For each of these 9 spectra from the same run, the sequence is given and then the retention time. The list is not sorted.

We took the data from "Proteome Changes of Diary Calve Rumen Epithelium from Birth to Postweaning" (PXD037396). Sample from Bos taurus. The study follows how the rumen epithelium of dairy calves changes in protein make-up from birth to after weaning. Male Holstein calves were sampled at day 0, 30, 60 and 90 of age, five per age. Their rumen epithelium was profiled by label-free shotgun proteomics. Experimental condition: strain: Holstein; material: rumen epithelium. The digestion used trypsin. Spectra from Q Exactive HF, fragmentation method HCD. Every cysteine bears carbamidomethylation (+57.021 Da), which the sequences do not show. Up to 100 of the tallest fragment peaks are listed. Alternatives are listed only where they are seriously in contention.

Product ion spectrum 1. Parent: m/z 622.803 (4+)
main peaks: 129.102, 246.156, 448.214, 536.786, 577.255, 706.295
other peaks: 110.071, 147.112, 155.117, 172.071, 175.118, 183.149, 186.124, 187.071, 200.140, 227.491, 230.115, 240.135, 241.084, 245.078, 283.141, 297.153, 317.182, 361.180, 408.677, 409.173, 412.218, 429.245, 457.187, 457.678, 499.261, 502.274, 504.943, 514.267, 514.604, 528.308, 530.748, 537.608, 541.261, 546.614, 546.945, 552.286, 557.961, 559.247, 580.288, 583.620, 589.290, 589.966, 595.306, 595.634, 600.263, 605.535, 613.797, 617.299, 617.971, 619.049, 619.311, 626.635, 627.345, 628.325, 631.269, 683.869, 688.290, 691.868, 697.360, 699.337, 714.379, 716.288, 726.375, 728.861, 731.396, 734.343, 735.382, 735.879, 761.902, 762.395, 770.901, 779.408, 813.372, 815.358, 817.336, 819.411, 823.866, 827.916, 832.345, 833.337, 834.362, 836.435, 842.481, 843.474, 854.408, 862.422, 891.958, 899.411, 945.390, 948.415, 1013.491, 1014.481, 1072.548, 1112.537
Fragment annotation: y1+ +R at 175.12, y2+ +A at 246.16, y3+ +D at 361.18, y4+ +S at 448.21, y5+ +E at 577.26, y6+ +E at 706.30, y7+ +Q at 834.36, y8+ +N at 948.42, y15++ at 823.87, b2+ +KA at 200.14, b4+ +TQ at 429.25, b5+ +V at 528.31, b7+ +GE at 714.38, b8+ +K at 842.48, b12++ at 627.35, b13++ +E at 691.87, b14++ +S at 735.38, b15++ +A at 770.90, b15+++ at 514.27, b16++ +N at 827.92, b16+++ at 552.29, b17++ +Q at 891.96, y5-H2O+ at 559.25, y6-H2O+ at 688.29, y7-NH3+ at 817.34, y7-H2O++ at 408.68, y7-NH3++ at 409.17, y15-NH3++ at 815.36, b4-NH3+ at 412.22, b7-NH3+ at 697.36, b14-H2O++ at 726.38, b15-H2O++ at 761.90, b15-NH3++ at 762.40, b16-NH3++ at 819.41, int GE at 187.07, int TQ at 230.12, int DE at 245.08, int PAKDE at 541.26, b15+++ isotope at 514.60, b14++ isotope at 735.88
Call: KATQVGEKPAKDESANQEESDAR
Confidence: confident
RT (min): 7.7

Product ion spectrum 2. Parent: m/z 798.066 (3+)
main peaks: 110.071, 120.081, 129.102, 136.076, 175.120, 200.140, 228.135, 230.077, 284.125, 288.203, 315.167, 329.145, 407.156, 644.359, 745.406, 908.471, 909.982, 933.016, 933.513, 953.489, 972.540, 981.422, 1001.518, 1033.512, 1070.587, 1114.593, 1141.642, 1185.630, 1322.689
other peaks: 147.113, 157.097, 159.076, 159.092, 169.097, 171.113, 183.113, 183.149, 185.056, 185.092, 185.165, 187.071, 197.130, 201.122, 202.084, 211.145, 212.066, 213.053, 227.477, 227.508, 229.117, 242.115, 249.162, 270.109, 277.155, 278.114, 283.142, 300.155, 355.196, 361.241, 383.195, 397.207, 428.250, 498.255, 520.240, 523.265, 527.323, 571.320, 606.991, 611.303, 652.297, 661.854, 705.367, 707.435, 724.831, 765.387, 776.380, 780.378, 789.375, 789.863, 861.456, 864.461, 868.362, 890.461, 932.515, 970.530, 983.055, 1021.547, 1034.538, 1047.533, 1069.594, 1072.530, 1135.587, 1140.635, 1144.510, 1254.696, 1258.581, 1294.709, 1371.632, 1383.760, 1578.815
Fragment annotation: y1+ +K at 147.11, y3+ +LT at 361.24, y6+ +PAD at 644.36, y7+ +T at 745.41, y8+ +Y at 908.47, y9+ +I at 1021.55, y10+ +N at 1135.59, b7+ at 868.36, b8+ +L at 981.42, b9+ +Y at 1144.51, b11+ +LN at 1371.63, y1-H2O+ at 129.10, y8-H2O+ at 890.46, immonium F at 120.08, immonium Y at 136.08
Call: TKFSEDCLYLNIYTPADLTK
Confidence: confident
RT (min): 51.5

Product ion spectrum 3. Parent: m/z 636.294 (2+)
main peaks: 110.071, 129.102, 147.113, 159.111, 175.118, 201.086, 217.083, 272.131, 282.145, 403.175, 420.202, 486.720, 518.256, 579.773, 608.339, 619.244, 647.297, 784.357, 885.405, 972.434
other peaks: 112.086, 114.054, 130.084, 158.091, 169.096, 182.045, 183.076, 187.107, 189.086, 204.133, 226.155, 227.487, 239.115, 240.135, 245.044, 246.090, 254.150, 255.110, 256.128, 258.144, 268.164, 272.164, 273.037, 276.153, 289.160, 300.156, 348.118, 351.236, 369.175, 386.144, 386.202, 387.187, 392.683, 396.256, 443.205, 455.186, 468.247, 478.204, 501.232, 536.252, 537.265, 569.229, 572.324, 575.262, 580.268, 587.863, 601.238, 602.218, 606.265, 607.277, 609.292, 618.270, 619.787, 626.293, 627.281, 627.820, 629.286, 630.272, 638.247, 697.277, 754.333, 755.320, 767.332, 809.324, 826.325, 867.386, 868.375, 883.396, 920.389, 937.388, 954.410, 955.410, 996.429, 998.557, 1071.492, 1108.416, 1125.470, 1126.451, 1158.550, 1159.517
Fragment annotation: y1+ +K at 147.11, y2+ +E at 276.15, y4+ +NQ at 518.26, y5+ +E at 647.30, y6+ +H at 784.36, y6++ at 392.68, y7+ +T at 885.41, y7++ at 443.21, y8+ +S at 972.43, y8++ at 486.72, y9+ +V at 1071.49, y9++ at 536.25, y10+ +S at 1158.55, y10++ at 579.77, b1+ +[Acetyl]-A at 114.05, b2+ +S at 201.09, b3+ +V at 300.16, b4+ +S at 387.19, b7+ +THE at 754.33, b8+ +N at 868.38, b9+ +Q at 996.43, b10+ +E at 1125.47, y1-H2O+ at 129.10, y1-NH3+ at 130.08, y2-H2O+ at 258.14, y3-H2O+ at 386.20, y4-NH3+ at 501.23, y5-H2O+ at 629.29, y5-NH3+ at 630.27, y6-NH3+ at 767.33, y7-H2O+ at 867.39, y8-H2O+ at 954.41, y8-NH3+ at 955.41, y8-NH3++ at 478.20, b2-H2O+ at 183.08, b3-H2O+ at 282.15, b4-H2O+ at 369.18, b6-H2O+ at 607.28, a3+ at 272.16, precursor-H2O++ at 627.28, int SV-CO at 159.11, int SV-H2O at 169.10, int SV at 187.11, int ST at 189.09, int TH at 239.12, int STHE at 455.19, immonium H at 110.07
Call: [Acetyl]-ASVSTHENQEK
Confidence: confident
RT (min): 8.8

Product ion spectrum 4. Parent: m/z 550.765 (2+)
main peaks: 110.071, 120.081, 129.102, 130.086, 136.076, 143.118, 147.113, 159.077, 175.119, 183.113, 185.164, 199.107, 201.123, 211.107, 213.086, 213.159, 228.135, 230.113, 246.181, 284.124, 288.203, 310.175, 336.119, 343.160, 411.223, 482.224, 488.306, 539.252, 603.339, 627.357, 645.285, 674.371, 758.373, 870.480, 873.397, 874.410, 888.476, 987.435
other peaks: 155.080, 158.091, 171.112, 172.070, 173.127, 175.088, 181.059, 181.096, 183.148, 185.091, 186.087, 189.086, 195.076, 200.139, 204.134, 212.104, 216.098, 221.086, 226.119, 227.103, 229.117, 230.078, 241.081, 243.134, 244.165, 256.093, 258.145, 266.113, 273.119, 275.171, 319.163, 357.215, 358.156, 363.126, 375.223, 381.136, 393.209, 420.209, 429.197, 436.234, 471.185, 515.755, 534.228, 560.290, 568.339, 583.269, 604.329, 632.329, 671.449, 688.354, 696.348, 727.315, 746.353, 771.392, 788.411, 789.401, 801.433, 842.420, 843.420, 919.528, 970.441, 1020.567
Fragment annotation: y1+ +K at 147.11, y2+ +Y at 310.18, y4+ +GD at 482.22, y5+ +Y at 645.29, y6+ +I at 758.37, y7+ +D at 873.40, y8+ +N at 987.44, b2+ +LN at 228.14, b3+ +D at 343.16, y1-H2O+ at 129.10, y1-NH3+ at 130.09, b2-NH3+ at 211.11, a2+ at 200.14, int YGD at 336.12, immonium Y at 136.08
Call: LNDIYGDYK
Confidence: confident
RT (min): 25.1

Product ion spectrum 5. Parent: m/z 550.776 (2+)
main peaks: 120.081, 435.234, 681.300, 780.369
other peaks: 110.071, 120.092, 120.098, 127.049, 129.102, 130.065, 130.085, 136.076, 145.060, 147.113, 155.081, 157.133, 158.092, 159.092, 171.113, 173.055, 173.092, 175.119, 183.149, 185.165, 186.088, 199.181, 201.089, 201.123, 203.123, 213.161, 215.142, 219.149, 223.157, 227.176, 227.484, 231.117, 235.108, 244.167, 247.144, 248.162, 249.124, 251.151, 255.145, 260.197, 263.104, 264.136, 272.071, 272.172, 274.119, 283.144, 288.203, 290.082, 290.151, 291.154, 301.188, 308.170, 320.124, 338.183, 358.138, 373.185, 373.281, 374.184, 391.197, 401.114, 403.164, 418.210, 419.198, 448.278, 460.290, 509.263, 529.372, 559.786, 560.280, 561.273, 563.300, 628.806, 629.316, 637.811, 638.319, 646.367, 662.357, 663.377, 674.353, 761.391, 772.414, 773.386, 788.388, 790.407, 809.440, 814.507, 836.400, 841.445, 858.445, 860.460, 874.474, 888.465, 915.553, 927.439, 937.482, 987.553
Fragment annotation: y1+ +K at 147.11, y2+ +L at 260.20, y3+ +L at 373.28, y5+ +CE at 662.36, y6+ +Q at 790.41, y7+ +F at 937.48, y1-H2O+ at 129.10, y1-NH3+ at 130.09, y6-NH3+ at 773.39, a2+ at 283.14, int CEL at 403.16, immonium F at 120.08, immonium Y at 136.08
Call: YFQCELLK
Confidence: confident
Looks chimeric with: LVSNHSLHETSSVFVDSLTK (4+, m/z 550.79): b2+ at 213.16, y2+ at 248.16, y4+ at 448.28, y5+ at 563.30, y7+ at 809.44, b8+ at 888.47
RT (min): 34.7

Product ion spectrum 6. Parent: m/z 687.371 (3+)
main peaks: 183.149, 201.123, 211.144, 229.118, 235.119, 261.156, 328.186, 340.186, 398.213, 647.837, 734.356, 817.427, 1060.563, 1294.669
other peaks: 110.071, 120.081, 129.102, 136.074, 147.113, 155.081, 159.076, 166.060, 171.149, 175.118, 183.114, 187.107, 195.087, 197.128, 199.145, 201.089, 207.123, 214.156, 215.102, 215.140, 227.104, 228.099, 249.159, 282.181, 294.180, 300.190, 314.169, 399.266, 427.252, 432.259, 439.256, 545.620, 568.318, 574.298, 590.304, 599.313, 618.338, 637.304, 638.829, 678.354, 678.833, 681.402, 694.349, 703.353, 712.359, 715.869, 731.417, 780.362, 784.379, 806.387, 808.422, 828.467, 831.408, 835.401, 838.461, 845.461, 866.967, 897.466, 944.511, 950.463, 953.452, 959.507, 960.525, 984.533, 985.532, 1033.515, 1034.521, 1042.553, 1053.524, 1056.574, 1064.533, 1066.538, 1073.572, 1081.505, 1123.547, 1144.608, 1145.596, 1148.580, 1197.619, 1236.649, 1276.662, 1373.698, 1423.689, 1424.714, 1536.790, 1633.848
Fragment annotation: y1+ +K at 147.11, y3+ +GG at 261.16, y4+ +H at 398.21, y6+ +GI at 568.32, y7+ +L at 681.40, y8+ +F at 828.47, y9+ +M at 959.51, y10+ +T at 1060.56, y11+ +H at 1197.62, y11++ at 599.31, y12+ +P at 1294.67, y12++ at 647.84, y13++ +E at 712.36, y14+ +I at 1536.79, y15+ +P at 1633.85, y15++ at 817.43, y16++ +V at 866.97, b2+ +ID at 229.12, b3+ +V at 328.19, b4+ +V at 427.25, y1-H2O+ at 129.10, y2-NH3+ at 187.11, y10-H2O+ at 1042.55, y11-H2O++ at 590.30, y12-H2O+ at 1276.66, y12-H2O++ at 638.83, y13-H2O++ at 703.35, y15-H2O++ at 808.42, a2+ at 201.12, a3+ at 300.19, int VV-CO at 171.15, int PI-CO at 183.15, int HG at 195.09, int VP at 197.13, int VV at 199.15, int PH-CO at 207.12, int PI at 211.14, int DV at 215.10, int EP at 227.10, int PH at 235.12, int DVV at 314.17, int PIE at 340.19, int VPIE at 439.26, int PIEPH at 574.30, immonium H at 110.07, immonium F at 120.08
Call: IDVVPIEPHTMFLGIHGGK
Confidence: confident
RT (min): 46.1

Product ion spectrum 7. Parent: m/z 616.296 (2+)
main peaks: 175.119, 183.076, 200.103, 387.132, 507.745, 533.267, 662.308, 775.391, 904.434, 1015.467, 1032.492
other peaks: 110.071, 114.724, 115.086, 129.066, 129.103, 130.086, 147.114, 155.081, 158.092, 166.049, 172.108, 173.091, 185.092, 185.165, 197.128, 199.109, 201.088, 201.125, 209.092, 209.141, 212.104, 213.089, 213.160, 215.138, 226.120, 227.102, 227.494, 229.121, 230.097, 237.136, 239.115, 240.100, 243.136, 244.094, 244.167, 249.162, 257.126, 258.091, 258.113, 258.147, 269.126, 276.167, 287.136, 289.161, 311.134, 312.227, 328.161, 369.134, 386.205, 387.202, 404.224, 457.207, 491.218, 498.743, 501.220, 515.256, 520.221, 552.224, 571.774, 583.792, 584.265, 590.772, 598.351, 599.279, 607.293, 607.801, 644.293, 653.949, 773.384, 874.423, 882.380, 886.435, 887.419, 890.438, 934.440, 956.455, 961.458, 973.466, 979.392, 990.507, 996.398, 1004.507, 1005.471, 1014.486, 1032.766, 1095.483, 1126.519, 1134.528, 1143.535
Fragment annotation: y1+ +R at 175.12, y2+ +T at 276.17, y3+ +Q at 404.22, y4+ +E at 533.27, y5+ +E at 662.31, y6+ +L at 775.39, y7+ +E at 904.43, y8+ +Q at 1032.49, b2+ +AQ at 200.10, b3+ +Q at 328.16, b4+ +E at 457.21, y1-NH3+ at 158.09, y3-NH3+ at 387.20, y4-H2O+ at 515.26, y5-H2O+ at 644.29, y8-H2O+ at 1014.49, y8-NH3+ at 1015.47, y8-H2O++ at 507.75, y9-NH3+ at 1143.54, y9-H2O++ at 571.77, b2-NH3+ at 183.08, b3-NH3+ at 311.13, a2+ at 172.11, precursor-H2O++ at 607.29, int QQ at 257.13, int ELEE at 501.22
Call: AQQELEEQTR
Confidence: confident
RT (min): 10.3

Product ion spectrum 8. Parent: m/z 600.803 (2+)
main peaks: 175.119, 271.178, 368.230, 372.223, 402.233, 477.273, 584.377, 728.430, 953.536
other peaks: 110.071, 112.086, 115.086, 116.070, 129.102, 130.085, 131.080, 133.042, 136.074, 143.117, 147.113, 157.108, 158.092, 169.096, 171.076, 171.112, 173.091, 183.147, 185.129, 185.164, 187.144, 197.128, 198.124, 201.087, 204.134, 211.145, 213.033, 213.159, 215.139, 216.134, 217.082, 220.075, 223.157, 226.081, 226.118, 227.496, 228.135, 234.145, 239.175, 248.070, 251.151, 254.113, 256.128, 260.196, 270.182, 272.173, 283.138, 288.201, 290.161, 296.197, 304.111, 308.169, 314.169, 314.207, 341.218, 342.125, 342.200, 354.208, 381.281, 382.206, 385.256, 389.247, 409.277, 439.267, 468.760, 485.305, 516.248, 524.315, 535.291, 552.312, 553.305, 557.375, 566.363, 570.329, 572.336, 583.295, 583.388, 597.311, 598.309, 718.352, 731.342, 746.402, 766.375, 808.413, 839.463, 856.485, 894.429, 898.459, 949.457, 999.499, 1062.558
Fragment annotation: y1+ +K at 147.11, y2+ +S at 234.15, y4+ +PA at 402.23, y6+ +GL at 572.34, y8+ +GV at 728.43, y9+ +Q at 856.49, y10+ +P at 953.54, y10++ at 477.27, b2+ +SC at 248.07, y1-H2O+ at 129.10, y1-NH3+ at 130.09, y2-H2O+ at 216.13, y9-NH3+ at 839.46, y10-NH3++ at 468.76, b10-H2O+ at 949.46, a2+ at 220.08, int PAS at 256.13, int VGL at 270.18, int PQG at 283.14, int PQGV at 382.21, int PQGVGL at 552.31, immonium C(cam) at 133.04
Call: SCPQGVGLPASK
Confidence: confident
RT (min): 17.7

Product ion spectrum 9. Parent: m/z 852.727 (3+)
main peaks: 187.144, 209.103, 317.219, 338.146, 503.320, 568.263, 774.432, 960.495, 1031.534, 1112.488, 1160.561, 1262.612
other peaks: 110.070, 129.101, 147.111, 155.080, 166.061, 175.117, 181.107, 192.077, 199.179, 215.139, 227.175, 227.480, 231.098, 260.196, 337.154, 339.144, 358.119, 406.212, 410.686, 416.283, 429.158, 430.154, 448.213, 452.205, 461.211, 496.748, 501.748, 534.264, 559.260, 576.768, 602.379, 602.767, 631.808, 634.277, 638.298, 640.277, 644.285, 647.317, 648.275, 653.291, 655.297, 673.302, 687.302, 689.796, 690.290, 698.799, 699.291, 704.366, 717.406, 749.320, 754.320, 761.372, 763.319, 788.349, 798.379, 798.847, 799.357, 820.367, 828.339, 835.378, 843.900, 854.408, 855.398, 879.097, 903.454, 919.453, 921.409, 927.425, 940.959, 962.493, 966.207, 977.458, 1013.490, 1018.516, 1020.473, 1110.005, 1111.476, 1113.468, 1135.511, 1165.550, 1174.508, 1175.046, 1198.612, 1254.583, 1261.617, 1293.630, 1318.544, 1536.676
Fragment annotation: y1+ +K at 147.11, y2+ +I at 260.20, y3+ +G at 317.22, y4+ +V at 416.28, y5+ +S at 503.32, y6+ +V at 602.38, y7+ +D at 717.41, y8+ +G at 774.43, y10+ +GE at 960.50, y11+ +A at 1031.53, y12+ +E at 1160.56, y13+ +T at 1261.62, y15+ +DC at 1536.68, y21++ at 1110.01, b2+ +AH at 209.10, b3+ +E at 338.15, b6+ +PTH at 673.30, b6++ at 337.15, b7+ +F at 820.37, b7++ at 410.69, b8+ +T at 921.41, b8++ at 461.21, b9+ +V at 1020.47, b10+ +D at 1135.51, b10++ at 568.26, b11++ +C at 648.28, b12++ +T at 698.80, b13++ +E at 763.32, b14++ +A at 798.85, y1-H2O+ at 129.10, y22-H2O++ at 1165.55, b6-H2O+ at 655.30, b8-H2O++ at 452.21, b9-H2O++ at 501.75, b10-H2O++ at 559.26, b12-H2O++ at 689.80, b13-H2O++ at 754.32, b21-H2O++ at 1111.48, a2+ at 181.11, int TE at 231.10, immonium H at 110.07
Call: AHEPTHFTVDCTEAGEGDVSVGIK
Confidence: confident
RT (min): 29.8